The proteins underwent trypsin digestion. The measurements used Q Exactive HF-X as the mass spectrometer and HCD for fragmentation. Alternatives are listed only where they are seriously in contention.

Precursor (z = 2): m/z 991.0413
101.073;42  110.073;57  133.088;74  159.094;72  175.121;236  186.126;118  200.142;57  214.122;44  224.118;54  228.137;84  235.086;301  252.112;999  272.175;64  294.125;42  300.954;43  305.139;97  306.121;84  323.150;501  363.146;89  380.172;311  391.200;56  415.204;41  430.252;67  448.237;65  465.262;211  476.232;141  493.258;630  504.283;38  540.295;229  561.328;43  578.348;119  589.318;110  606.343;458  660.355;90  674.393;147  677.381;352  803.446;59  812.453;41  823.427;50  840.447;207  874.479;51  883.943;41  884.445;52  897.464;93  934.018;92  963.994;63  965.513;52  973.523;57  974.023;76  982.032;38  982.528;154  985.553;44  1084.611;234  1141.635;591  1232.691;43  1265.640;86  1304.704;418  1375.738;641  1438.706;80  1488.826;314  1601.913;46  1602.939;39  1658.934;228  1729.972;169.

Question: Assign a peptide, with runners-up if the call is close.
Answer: NHAGLIAYGPLAEGLLTDR (secure, 99%)

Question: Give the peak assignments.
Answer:
* 110.073 = imm(H)
* 175.121 = y1
* 224.118 = a2
* 235.086 = b2-NH3
* 252.112 = b2
* 305.139 = b3-H2O
* 306.121 = b3-NH3
* 323.150 = b3
* 363.146 = b4-NH3
* 380.172 = b4
* 391.200 = y3
* 465.262 = a5
* 476.232 = b5-NH3
* 493.258 = b5
* 504.283 = y4
* 578.348 = a6
* 589.318 = b6-NH3
* 606.343 = b6
* 660.355 = b7-NH3
* 674.393 = y6
* 677.381 = b7
* 812.453 = a8
* 823.427 = b8-NH3
* 840.447 = b8
* 874.479 = y8
* 897.464 = b9
* 934.018 = y18++
* 982.032 = parent-H2O++
* 982.528 = parent-NH3++
* 1084.611 = y10
* 1141.635 = y11
* 1304.704 = y12
* 1375.738 = y13
* 1488.826 = y14
* 1601.913 = y15
* 1658.934 = y16
* 1729.972 = y17

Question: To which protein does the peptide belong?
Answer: Aldo/keto reductase (KII88_07465, A0AB35G0I0, Leuconostoc gelidum), residues 215 to 233; it is shared, with other genes numbering 2.

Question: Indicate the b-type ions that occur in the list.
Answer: b2, b3, b4, b5, b6, b7, b8 and b9.